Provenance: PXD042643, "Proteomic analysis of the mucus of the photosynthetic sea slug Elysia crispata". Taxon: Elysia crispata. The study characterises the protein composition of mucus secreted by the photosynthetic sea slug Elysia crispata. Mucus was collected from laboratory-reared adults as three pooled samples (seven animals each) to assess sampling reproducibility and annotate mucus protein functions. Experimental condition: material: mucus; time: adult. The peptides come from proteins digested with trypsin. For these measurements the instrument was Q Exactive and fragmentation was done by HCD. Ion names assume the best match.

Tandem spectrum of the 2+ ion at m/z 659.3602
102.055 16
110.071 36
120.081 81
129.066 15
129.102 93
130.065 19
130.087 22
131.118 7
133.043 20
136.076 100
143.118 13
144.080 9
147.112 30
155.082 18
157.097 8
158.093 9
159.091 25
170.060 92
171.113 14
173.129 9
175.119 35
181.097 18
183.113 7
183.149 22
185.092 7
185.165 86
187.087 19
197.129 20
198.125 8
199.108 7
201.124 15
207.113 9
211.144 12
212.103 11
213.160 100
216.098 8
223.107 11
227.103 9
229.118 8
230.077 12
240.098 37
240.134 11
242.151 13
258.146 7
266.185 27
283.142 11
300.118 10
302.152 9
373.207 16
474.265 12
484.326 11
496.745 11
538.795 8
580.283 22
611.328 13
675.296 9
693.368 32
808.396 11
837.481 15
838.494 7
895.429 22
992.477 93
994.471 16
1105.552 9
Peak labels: 175.119 -> y_1 | 580.283 -> y_5 | 693.368 -> y_6 | 808.396 -> y_7 | 895.429 -> y_8 | 992.477 -> y_9 | 496.745 -> y_9^2 | 1105.552 -> y_10 | 213.160 -> b_2 | 158.093 -> y_1-NH3 | 185.165 -> a_2 | 300.118 -> int PSD | 136.076 -> imm. Y
Suggested sequence: LVIPSDLGYGQR (prob. 0.99)
Calculated monoisotopic mass: 1316.7089 Da; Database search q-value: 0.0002; Protein match: peptidylprolyl isomerase (RRG08_013426, A0AAE0ZNI4); Protein positions: 101-112; Taxon: Elysia crispata; Order not fixed by the main ion series: L1-V2, G8-Q11